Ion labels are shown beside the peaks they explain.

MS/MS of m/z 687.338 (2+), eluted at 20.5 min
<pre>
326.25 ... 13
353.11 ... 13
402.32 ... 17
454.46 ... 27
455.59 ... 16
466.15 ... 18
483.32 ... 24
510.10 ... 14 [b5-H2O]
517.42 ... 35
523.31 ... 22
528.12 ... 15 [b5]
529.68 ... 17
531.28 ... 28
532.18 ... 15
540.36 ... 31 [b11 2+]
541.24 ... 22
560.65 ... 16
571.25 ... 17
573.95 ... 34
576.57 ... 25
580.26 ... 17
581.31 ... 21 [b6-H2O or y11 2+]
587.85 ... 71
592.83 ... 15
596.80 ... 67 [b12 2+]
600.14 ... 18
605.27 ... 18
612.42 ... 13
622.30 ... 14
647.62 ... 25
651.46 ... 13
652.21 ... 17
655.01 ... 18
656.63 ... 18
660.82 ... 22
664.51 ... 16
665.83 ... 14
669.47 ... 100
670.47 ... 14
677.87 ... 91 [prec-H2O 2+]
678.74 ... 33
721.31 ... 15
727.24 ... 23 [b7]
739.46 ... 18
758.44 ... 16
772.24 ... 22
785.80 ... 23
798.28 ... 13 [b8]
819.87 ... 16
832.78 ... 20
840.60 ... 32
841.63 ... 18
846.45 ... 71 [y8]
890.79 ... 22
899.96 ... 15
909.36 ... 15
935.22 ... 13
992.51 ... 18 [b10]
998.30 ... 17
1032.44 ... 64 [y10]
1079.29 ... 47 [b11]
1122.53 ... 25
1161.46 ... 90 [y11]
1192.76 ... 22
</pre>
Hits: {"VIEDAAQAHGSLY": "confident"}
Modifications: none; Formula: C60H92N16O21; Calculated mass: 1372.6623 Da; Intensity explained: 33%; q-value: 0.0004; Termini: one end was not made by the enzyme; Order not shown by the fragments: V1-I2, D4-A5, A6-Q7, H9-G10

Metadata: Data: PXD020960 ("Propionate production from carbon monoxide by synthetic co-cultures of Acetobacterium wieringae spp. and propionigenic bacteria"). Species listed for the study: Acetobacterium wieringae and Anaerotignum neopropionicum DSM 3847. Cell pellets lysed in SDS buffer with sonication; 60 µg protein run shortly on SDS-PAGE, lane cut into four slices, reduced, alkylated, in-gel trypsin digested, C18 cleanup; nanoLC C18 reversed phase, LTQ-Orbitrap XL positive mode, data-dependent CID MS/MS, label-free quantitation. Conditions of this sample: strain: Acetobacterium wieringae strain JM + Anaerotignum neopropionicum DSM 3847; material: cell pellet; treatment: carbon monoxide with 20 mM acetate; medium: basal medium with 1 mM formate, 0.1 g/L yeast extract, 20 mM acetate, CO/N2/CO2 (50:30:20) headspace; time: day 4; extract: SDS lysate, in-gel trypsin digest; fraction: gel slice 2. Cleavage enzyme: trypsin. The experiment used CID for fragmentation. Expect fragment mass errors of up to 0.5 m/z.